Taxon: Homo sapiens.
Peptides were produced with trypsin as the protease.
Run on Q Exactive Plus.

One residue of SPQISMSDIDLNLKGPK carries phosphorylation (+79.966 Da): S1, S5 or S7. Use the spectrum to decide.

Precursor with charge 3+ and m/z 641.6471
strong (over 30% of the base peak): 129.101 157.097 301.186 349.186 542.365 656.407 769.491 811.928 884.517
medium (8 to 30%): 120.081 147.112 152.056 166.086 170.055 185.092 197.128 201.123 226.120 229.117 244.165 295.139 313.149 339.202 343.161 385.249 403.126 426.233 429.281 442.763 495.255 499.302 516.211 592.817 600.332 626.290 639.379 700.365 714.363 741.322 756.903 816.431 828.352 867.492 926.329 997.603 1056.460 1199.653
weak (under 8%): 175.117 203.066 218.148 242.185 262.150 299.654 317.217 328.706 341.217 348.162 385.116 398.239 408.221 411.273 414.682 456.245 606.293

S5 accounts for y11 2+ at 600.332 and y11 at 1199.653, which S7 cannot do. Judged by b2 at 185.092, b3 at 313.149 and b4 at 426.233, the fit is to S5 and not to S1. The site of modification is S5; the peptide is SPQIS[Phospho]MSDIDLNLKGPK.

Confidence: high
What each peak is:
mz,ion
129.101,y1-H2O
147.112,y1
157.097,a2
185.092,b2
201.123,int. DI-CO
203.066,int. SD
226.120,int. PQ
229.117,int. DI
242.185,int. LK
244.165,y2
295.139,b3-H2O
301.186,y3
313.149,b3
328.706,y6 2+
339.202,int. PQI
341.217,int. LNL
343.161,int. DLN
385.249,y7 2+
398.239,a4
408.221,b4-H2O
411.273,y4-H2O
426.233,b4
429.281,y4
442.763,y8 2+
456.245,int. IDLN
495.255,b5-H3PO4
499.302,y9 2+
542.365,y5
600.332,y11 2+
626.290,b6-H3PO4
639.379,y6-NH3
656.407,y6
700.365,y13-H3PO4 2+
756.903,y14-H3PO4 2+
769.491,y7
828.352,b8-H3PO4
867.492,y8-NH3
884.517,y8
926.329,b8
997.603,y9
1056.460,b10-H3PO4
1199.653,y11